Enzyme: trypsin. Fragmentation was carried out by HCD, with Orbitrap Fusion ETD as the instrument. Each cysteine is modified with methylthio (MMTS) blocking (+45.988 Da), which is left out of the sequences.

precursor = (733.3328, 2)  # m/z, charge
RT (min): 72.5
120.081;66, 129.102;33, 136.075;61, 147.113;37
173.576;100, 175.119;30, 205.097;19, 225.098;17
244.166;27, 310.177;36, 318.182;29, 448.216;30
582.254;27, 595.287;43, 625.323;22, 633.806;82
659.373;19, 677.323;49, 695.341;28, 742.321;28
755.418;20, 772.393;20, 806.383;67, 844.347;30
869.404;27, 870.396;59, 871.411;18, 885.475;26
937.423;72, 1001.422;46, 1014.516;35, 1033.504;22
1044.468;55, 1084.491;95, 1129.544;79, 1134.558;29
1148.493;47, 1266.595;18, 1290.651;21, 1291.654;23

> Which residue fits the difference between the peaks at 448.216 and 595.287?
The gap amounts to 147.071; the matching residue is phenylalanine (F) at residue mass 147.068.

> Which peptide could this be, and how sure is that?
FGIFMQM[Oxidation]FSGER (confidence 0.95)

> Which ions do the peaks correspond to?
y1 175.12, y4 448.22, y5 595.29, y6 742.32, y8 1001.42, y9 1148.49, b2 205.10, b3 318.18, y7-64 806.38, y8-64 937.42, y9-64 1084.49, immonium F 120.08